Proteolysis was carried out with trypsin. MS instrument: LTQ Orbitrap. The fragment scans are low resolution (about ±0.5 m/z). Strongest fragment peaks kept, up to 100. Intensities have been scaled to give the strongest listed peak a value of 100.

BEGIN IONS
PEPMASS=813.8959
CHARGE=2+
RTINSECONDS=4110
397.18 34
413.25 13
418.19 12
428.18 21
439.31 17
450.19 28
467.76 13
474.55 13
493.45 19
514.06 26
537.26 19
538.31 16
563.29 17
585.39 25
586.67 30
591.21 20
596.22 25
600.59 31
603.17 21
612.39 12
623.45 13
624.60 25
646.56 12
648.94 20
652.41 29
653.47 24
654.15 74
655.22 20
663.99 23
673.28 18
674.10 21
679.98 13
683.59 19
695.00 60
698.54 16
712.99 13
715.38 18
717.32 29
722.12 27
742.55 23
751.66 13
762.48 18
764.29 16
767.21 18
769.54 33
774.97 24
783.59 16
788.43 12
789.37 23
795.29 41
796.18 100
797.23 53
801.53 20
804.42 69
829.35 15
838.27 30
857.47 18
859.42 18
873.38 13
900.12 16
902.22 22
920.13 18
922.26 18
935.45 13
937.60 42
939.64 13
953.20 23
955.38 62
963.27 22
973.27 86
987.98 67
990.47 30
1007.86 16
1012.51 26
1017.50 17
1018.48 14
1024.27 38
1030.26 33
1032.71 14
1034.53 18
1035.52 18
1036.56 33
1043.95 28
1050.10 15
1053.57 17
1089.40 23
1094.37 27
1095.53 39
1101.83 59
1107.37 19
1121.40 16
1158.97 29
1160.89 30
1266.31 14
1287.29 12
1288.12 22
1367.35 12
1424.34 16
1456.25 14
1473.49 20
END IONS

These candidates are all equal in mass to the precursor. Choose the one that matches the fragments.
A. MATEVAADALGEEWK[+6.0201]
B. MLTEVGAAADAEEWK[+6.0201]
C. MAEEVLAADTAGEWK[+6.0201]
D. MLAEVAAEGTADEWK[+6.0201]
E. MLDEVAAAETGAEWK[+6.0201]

Option: A; peptide: MATEVAADALGEEWK[+6.0201]. Count the b and y ions that match: 15 for A, 6 for B, 6 for C, 5 for D and 5 for E.

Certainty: 99%
Ions assigned:
- 973.27: b10
- 654.15: y5
- 804.42: precursor-H2O++
- 955.38: b10-H2O
- 1095.53: y10
- 1024.27: y9
- 1030.26: b11
- 838.27: y7
- 514.06: b5-H2O
- 953.20: y8
- 789.37: b8
- 603.17: b6
- 674.10: b7
- 655.22: y5 isotope
- 767.21: y6